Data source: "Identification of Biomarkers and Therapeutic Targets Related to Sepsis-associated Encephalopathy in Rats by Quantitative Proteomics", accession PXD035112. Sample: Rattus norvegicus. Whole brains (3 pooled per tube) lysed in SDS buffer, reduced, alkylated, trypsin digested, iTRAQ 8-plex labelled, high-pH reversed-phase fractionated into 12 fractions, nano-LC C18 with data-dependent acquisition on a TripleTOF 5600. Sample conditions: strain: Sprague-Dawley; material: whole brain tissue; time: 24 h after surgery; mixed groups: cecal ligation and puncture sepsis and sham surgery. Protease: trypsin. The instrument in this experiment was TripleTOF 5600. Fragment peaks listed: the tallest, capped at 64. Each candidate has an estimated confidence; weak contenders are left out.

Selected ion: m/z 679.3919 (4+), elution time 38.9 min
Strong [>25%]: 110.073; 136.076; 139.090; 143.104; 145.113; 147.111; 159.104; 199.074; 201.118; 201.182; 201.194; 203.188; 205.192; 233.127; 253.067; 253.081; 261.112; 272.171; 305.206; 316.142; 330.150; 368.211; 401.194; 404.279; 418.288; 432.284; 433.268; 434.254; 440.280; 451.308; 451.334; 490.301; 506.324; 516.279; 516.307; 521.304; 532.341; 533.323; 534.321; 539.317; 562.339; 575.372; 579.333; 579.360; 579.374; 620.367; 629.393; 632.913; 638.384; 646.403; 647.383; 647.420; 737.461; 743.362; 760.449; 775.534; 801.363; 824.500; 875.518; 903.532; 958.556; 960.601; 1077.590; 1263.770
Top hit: (itraq8)-QTIIDTVDPYPVGK(itraq8)PPLPR
Estimated probability: 90%
Precursor error: -8.9 ppm | Share of listed intensity explained: 24% | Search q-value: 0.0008 | From protein: Rap guanine nucleotide exchange factor 2 (Rapgef2, A0ABK0LJJ5) | Position in protein: 153-171 | Protein's organism: Rattus norvegicus | Residues the ladder does not order: I3-D5, T6-Y10, P11-K14, P15-L17, P18-R19
Assigned peaks: 272.171 -> y2 | 579.360 -> y5 | 632.913 -> y9(2+) | 433.268 -> b1 | 534.321 -> b2 | 875.518 -> b5 | 562.339 -> y5-NH3 | 516.307 -> b2-H2O | 629.393 -> b3-H2O | 958.556 -> b6-H2O | 506.324 -> a2 | 136.076 -> imm. Y